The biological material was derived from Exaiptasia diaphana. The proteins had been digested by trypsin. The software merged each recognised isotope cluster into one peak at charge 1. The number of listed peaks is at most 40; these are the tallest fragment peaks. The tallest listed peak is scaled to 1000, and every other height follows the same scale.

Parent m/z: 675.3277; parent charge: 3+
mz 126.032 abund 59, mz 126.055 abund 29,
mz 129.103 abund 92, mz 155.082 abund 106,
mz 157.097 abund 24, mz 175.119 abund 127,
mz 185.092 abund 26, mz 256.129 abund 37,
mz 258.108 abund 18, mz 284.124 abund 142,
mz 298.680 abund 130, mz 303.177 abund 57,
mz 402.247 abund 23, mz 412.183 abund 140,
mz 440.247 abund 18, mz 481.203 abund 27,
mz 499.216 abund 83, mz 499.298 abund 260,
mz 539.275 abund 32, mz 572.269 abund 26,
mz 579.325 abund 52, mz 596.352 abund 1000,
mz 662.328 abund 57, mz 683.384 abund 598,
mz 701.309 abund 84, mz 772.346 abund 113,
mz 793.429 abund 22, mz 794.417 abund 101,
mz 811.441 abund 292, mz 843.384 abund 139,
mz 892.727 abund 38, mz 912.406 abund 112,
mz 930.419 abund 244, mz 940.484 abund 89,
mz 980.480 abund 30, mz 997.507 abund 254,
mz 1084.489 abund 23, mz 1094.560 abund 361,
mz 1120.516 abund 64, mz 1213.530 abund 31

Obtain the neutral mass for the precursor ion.
Using (m/z − 1.00728) × 3, the mass is 2022.961 Da.

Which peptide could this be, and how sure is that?
KEGEGAEAASPGEQSPPVQR, 99%

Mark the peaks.
155.082 is int PG, 157.097 is int SP-28, 175.119 is y1, 185.092 is int SP, 256.129 is int ASP, 258.108 is int EQ, 284.124 is int PGE, 298.680 is y5(2+), 303.177 is y2, 402.247 is y3, 412.183 is int PGEQ, 499.216 is int PGEQS, 499.298 is y4, 539.275 is y10-17(2+), 572.269 is b6, 579.325 is y5-17, 596.352 is y5, 683.384 is y6, 701.309 is b7, 772.346 is b8, 793.429 is y7-18, 794.417 is y7-17, 811.441 is y7, 843.384 is b9, 912.406 is b10-18, 930.419 is b10, 940.484 is y8, 980.480 is y9-17, 997.507 is y9, 1084.489 is b12, 1094.560 is y10, 1213.530 is b13

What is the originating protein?
Lethal giant larvae (A0A913X5K3), residues 664 to 683; it is shared, with other genes numbering 1.

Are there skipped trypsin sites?
Total missed: 1 (after K1).